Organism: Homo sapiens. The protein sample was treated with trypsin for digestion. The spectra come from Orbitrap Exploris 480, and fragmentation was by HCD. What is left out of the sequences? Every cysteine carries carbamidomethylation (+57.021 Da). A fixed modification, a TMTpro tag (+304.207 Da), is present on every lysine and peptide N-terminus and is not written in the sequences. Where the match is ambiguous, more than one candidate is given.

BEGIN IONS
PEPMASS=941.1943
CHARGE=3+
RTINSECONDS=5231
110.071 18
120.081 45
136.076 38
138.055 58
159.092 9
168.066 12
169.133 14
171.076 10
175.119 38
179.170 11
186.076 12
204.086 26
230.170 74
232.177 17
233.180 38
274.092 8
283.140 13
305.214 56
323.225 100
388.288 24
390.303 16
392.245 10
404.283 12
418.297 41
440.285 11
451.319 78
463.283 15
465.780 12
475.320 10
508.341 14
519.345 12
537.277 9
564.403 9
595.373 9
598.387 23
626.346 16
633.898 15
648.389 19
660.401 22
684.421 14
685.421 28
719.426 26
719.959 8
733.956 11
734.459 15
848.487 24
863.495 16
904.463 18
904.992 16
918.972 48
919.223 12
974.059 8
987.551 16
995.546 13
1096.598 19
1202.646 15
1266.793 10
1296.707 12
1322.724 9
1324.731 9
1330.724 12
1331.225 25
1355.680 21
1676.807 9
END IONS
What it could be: no confident match